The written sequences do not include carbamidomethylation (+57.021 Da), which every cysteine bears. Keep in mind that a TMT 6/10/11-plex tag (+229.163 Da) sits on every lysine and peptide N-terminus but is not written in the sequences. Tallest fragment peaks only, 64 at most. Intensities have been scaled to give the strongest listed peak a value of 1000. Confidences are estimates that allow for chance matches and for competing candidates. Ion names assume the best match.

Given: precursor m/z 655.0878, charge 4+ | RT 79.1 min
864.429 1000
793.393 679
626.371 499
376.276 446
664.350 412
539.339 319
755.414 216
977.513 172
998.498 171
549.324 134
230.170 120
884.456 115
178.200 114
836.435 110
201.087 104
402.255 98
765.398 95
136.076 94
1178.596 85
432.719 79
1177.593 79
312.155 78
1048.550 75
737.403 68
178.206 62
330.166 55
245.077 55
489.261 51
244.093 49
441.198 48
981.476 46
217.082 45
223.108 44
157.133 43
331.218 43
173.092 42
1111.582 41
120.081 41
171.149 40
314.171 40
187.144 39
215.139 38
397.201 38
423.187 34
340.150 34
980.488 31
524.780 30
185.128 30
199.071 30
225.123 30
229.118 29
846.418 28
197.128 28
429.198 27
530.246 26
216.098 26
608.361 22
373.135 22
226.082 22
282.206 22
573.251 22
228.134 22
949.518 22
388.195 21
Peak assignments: 376.276 y1 +K; 539.339 y2 +Y; 626.371 y3 +S; 755.414 y4 +E; 884.456 y5 +E; 998.498 y6 +N; 1111.582 y7 +L; 331.218 b1 +T; 402.255 b2 +A; 549.324 b3 +F; 664.350 b4 +D; 793.393 b5 +E; 864.429 b6 +A; 977.513 b7 +I; 1048.550 b8 +A; 1177.593 b9 +E; 608.361 y3-H2O; 737.403 y4-H2O; 980.488 y6-H2O; 981.476 y6-NH3; 846.418 b6-H2O; 765.398 a5; 836.435 a6; 949.518 a7; 157.133 int(AI-CO); 173.092 int(EA-CO); 185.128 int(AI); 187.144 int(TL-CO); 197.128 int(TL-H2O); 199.071 int(DT-H2O); 201.087 int(EA); 215.139 int(TL); 216.098 int(NE-CO); 217.082 int(DT); 226.082 int(NE-H2O); 228.134 int(LN); 229.118 int(LD); 244.093 int(NE); 245.077 int(DE); 312.155 int(LDT-H2O); 314.171 int(EAI); 330.166 int(LDT); 373.135 int(NEE); 429.198 int(DEAI); 120.081 immonium F; 136.076 immonium Y; 230.170 tag ion; 1178.596 b9 iso1
Proposed peptides:
1. TAFDEAIAELDTLNEESYK - 99%
Modifications: only the fixed ones | Matched intensity: 90% | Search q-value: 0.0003 | Organism: Mus musculus

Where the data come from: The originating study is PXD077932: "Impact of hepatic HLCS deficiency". The sample is from Mus musculus. The sample: run type: fraction series; material: liver; genotype: Hlcs floxed; time: 24 h fasted; tmt mix: eGFP-injected control and iCre-injected Hlcs liver knockout; fraction: 16. Peptides were produced with trypsin as the protease. Precursors were fragmented using HCD; instrument: Orbitrap Fusion Lumos.